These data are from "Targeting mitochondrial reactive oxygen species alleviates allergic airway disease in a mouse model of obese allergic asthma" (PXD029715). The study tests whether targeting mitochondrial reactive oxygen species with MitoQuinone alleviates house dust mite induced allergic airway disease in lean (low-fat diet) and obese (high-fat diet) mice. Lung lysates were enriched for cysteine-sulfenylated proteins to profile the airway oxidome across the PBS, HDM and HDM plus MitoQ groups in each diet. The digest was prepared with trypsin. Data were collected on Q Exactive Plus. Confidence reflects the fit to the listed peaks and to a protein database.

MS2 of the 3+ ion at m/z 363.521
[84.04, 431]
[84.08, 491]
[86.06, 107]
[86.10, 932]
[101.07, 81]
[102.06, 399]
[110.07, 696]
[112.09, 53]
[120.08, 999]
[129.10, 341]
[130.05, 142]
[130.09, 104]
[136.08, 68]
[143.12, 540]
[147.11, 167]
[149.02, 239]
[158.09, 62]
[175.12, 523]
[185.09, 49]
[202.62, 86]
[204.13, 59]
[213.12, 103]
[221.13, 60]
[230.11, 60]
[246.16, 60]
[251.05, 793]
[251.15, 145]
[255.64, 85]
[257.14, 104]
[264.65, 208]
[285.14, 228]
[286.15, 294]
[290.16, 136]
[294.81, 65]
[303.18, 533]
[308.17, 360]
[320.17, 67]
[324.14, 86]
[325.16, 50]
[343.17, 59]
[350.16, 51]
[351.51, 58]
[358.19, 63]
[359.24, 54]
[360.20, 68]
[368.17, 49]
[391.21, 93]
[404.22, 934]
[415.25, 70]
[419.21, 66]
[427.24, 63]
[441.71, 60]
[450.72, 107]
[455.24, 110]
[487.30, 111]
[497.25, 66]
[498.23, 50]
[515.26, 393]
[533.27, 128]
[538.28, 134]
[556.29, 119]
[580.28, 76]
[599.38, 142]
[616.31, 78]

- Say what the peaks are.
  y1 175.12; y2 303.18; y3 404.22; y3++ 202.62; y4 533.27; b3 308.17; b4 455.24; b5 556.29; b6++ 343.17; y1-NH3 158.09; y2-NH3 286.15; y4-H2O 515.26; y5-H2O 616.31; y7-H2O++ 450.72; b3-H2O 290.16; b5-H2O 538.28; a2 143.12; a4 427.24; internal TQ 230.11; internal LH 251.15; internal HF-CO 257.14; internal HF 285.14; imm. E-H2O 84.04; imm. L/I 86.10; imm. Q 101.07; imm. E 102.06; imm. H 110.07; imm. R-NH3 112.09; imm. F 120.08

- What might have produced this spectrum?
  GLHFTETQR (prob. 0.99)

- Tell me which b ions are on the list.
  b3, b4, b5 and b6.